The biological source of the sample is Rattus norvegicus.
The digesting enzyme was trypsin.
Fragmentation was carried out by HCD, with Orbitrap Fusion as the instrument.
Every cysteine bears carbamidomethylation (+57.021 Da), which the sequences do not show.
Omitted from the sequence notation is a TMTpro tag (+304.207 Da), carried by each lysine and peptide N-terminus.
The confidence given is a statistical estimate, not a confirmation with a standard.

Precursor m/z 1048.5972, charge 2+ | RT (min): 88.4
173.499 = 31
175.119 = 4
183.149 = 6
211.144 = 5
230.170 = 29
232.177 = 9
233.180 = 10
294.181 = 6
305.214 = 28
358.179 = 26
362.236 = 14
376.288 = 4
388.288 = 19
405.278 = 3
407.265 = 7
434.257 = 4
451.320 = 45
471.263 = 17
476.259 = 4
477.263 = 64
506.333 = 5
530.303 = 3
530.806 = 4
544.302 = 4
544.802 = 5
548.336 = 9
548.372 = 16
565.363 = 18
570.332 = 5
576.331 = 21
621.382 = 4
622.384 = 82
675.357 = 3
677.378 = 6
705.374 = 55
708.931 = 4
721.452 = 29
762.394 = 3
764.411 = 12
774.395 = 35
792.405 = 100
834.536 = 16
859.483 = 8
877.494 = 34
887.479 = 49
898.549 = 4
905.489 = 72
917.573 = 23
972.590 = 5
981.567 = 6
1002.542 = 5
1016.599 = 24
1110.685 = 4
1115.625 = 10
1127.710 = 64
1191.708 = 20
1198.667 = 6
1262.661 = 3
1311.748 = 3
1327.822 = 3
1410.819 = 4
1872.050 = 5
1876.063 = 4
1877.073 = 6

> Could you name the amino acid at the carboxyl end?
Lysine (K)

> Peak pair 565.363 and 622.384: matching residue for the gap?
Observed 57.021, residue mass 57.021, matched to glycine (G).

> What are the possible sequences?
GDVESIPIM(ox)LVGNK
Match confidence: 0.99

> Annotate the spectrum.
183.149 internal IP-CO
211.144 internal IP
305.214 whole tag
358.179 internal PIM(ox)
362.236 b1+
451.320 y1+
471.263 internal IPIM(ox)
477.263 b2+
548.336 a3+
565.363 y2+
570.332 internal PIM(ox)LV
576.331 b3+
622.384 y3+
677.378 a4+
705.374 b4+
721.452 y4+
764.411 a5+
774.395 b5-H2O+
792.405 b5+
834.536 y5+
877.494 a6+
887.479 b6-H2O+
905.489 b6+
917.573 y6-CH4SO+
981.567 y6+
1002.542 b7+
1016.599 prec-CH4SO++
1115.625 b8+
1127.710 y8-CH4SO+
1191.708 y8+
1198.667 b9-CH4SO+
1262.661 b9+
1311.748 b10-CH4SO+
1327.822 y10-CH4SO+
1410.819 b11-CH4SO+

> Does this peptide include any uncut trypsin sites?
The peptide contains none.